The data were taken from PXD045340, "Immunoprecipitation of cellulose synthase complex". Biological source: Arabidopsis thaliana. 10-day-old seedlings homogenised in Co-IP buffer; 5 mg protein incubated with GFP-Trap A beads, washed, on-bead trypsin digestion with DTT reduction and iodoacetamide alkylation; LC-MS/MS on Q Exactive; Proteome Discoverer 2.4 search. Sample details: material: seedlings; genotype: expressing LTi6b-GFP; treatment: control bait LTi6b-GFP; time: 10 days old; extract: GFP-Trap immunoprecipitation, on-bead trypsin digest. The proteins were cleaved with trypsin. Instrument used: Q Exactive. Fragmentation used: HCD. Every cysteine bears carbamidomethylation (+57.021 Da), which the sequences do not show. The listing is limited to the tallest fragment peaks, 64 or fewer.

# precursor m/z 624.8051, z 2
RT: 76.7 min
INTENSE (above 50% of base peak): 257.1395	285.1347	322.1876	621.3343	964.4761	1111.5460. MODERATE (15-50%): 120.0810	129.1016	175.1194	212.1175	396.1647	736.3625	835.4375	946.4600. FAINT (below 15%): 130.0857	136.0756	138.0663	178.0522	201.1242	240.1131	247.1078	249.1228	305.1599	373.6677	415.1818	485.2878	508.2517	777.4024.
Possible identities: {"HFEVDLGEFR": "confident"}
Calculated mass: 1247.5935 Da | Error: +1.7 ppm | Protein match: Delta(24)-sterol reductase (DIM, Q39085) | Protein positions: 107-116
Peak labels:
ion	m/z
b2	285.1347
a2	257.1395
y8	964.4761
y5	621.3343
y9	1111.5460
y2	322.1876
y1	175.1194
immonium F	120.0810
b3-H2O	396.1647
y7	835.4375
y8-H2O	946.4600
y6	736.3625
y4	508.2517
y2-NH3	305.1599
internal-DLGE	415.1818